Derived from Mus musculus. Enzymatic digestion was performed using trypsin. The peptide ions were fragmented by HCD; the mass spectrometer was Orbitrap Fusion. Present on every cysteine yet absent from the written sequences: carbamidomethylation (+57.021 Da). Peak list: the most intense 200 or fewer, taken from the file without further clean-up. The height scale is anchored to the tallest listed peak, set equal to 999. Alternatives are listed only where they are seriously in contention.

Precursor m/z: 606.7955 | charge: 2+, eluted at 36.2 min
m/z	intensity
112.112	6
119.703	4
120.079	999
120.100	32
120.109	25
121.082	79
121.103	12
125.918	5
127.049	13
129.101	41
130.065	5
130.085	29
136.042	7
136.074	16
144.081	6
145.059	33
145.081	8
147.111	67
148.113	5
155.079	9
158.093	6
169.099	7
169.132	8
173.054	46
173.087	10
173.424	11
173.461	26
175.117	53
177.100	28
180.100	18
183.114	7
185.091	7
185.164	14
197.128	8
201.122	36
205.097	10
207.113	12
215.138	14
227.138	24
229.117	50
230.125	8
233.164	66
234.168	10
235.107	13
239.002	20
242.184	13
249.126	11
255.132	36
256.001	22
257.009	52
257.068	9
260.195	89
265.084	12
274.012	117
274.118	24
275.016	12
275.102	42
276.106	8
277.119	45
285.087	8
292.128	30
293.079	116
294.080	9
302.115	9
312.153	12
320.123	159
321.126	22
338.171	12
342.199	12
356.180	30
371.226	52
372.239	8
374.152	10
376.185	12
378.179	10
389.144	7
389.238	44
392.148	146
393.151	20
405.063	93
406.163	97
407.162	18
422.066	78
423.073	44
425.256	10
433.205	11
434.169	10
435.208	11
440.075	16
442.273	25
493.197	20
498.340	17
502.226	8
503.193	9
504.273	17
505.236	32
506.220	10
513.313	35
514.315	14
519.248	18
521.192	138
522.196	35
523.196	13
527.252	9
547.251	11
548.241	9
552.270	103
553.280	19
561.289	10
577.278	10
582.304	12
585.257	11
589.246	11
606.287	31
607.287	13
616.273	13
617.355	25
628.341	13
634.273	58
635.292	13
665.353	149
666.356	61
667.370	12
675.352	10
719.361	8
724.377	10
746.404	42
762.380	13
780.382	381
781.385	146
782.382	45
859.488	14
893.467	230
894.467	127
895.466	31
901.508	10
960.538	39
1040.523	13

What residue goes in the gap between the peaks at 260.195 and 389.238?
Between the peaks lies a gap of 129.043, matching glutamate (E), for which the residue mass is 129.043.

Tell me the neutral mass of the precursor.
1211.576 Da, calculated as (m/z − 1.00728) × 2.

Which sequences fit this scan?
DGFIDLM(diox)ELK
Estimated confidence: 90%
Lower-ranked matches: none in contention

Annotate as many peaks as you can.
147.111: y1, 260.195: y2, 389.238: y3, 552.270: y4, 665.353: y5, 780.382: y6, 893.467: y7, 1040.523: y8, 173.054: b2, 320.123: b3, 433.205: b4, 548.241: b5, 129.101: y1-H2O, 130.085: y1-NH3, 242.184: y2-H2O, 371.226: y3-H2O, 762.380: y6-H2O, 302.115: b3-H2O, 145.059: a2, 292.128: a3, 177.100: internal GF-CO, 201.122: internal ID-CO, 205.097: internal GF, 229.117: internal ID, 249.126: internal LM(diox)-CO, 265.084: internal M(diox)E-CO, 277.119: internal LM(diox), 293.079: internal M(diox)E, 342.199: internal IDL, 376.185: internal FID, 392.148: internal DLM(diox), 406.163: internal LM(diox)E, 519.248: internal LM(diox)EL, 521.192: internal DLM(diox)E, 120.079: Imm-F, 121.082: Imm-F isotope, 148.113: y1 isotope, 294.080: internal M(diox)E isotope, 321.126: b3 isotope, 393.151: internal DLM(diox) isotope, 522.196: internal DLM(diox)E isotope, 523.196: internal DLM(diox)E 2nd isotope, 666.356: y5 isotope, 781.385: y6 isotope, 782.382: y6 2nd isotope, 894.467: y7 isotope, 895.466: y7 2nd isotope

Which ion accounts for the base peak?
You are looking at Imm-F at m/z 120.079, which corresponds to the immonium ion of phenylalanine.